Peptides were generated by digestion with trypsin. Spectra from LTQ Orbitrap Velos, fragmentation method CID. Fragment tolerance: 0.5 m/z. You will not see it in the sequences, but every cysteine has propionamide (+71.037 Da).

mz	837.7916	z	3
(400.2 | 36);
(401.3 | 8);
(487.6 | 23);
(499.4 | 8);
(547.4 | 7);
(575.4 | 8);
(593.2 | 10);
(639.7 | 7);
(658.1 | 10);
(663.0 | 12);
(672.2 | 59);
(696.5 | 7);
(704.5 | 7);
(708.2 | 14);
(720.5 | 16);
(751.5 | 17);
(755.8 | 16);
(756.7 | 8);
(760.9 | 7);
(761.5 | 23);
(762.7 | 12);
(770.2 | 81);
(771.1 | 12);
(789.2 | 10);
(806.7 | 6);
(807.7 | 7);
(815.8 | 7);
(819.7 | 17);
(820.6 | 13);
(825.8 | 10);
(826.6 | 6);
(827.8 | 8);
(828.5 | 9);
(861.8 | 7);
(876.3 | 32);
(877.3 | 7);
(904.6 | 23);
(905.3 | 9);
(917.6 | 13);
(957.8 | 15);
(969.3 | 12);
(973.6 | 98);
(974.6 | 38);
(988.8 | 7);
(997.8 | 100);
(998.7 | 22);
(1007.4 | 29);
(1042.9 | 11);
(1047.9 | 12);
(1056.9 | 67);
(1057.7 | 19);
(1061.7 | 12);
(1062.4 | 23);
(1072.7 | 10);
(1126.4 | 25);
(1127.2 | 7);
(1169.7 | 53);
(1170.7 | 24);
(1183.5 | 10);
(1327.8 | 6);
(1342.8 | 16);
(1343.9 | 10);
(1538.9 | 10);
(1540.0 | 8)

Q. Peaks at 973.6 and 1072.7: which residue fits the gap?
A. The residue mass of valine (V) is 99.1, which matches the gap of 99.1.

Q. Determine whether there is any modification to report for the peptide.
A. No.

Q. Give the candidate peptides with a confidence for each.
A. FLEKGEGRPAVSAPVPDYVVPGVK
Match probability: 99%
Alternative assignments: n/a

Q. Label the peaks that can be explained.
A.
400.2: y4
499.4: y5
973.6: y9
487.6: y9²⁺
1072.7: y10
1169.7: y11
1327.8: y13
904.6: y18²⁺
969.3: y19²⁺
997.8: y20²⁺
1061.7: y21²⁺
708.2: y21³⁺
1126.4: y22²⁺
751.5: y22³⁺
575.4: b5
704.5: b6
917.6: b8
593.2: b11²⁺
1342.8: b13
672.2: b13²⁺
720.5: b14²⁺
1538.9: b15
770.2: b15²⁺
957.8: b18²⁺
1007.4: b19²⁺
1056.9: b20²⁺
1183.5: b23²⁺
988.8: y20-H2O²⁺
663.0: b13-H2O²⁺
1047.9: b20-H2O²⁺
547.4: a5
761.5: y7 or b7
876.3: y17²⁺ or b17²⁺
401.3: y4 isotope
974.6: y9 isotope
1170.7: y11 isotope
1343.9: b13 isotope
1540.0: b15 isotope

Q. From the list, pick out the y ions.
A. y4, y5, y9, y10, y11, y13, y18, y19, y20, y21 and y22.